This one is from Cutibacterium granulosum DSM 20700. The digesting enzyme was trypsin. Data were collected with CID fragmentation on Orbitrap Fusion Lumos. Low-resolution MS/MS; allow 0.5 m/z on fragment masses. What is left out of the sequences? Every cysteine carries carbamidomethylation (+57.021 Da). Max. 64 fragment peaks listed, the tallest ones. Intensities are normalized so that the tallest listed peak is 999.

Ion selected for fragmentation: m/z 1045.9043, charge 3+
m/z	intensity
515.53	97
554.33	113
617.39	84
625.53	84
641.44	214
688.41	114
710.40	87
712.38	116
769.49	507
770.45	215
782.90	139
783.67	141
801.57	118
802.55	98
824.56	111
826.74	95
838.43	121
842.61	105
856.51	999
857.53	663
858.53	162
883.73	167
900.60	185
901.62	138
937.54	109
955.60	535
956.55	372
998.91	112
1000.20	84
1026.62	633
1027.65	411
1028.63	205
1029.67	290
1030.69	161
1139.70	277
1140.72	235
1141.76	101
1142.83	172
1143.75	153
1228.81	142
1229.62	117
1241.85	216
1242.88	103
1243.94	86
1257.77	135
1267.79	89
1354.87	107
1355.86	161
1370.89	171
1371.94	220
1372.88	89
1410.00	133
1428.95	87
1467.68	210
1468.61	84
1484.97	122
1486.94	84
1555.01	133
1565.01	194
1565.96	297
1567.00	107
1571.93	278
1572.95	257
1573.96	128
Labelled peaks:
554.33	y6
641.44	y7 +S
712.38	y8 +A
769.49	y9 +G
856.51	y10 +S
955.60	y11 +V
1026.62	y12 +A
1139.70	y13 +L
1267.79	y14 +Q
1354.87	y15 +S
1565.01	y17 +PL
782.90	y17 2+
883.73	y20 2+ +GGS
617.39	b5
688.41	b6 +A
801.57	b7 +L
900.60	b8 +V
1029.67	b9 +E
515.53	b9 2+
1142.83	b10 +L
1241.85	b11 +V
1370.89	b12 +E
1484.97	b14 +GG
1571.93	b15 +S
937.54	y11-H2O
770.45	y9 M+1
857.53	y10 M+1
956.55	y11 M+1
1027.65	y12 M+1
1030.69	b9 M+1
1143.75	b10 M+1
1242.88	b11 M+1
1572.95	b15 M+1
Matches:
- YRPTVALVELVEGGSPLSQLAVSGASGGVHGK [0.99]
Formula: C138H227N39O44; Monoisotopic mass: 3134.6724 Da; Precursor mass error: +5.9 ppm; Backbone bonds with an ion: 20 of 31; Source protein: Uncharacterized protein (L860_07520, A0A9X5LUB9); Position in protein: 79-110; Species: Cutibacterium granulosum; Precursor neutral mass: 3134.691 Da; Residues whose order the peaks leave open: Y1-V5, P16-L17, G27-K32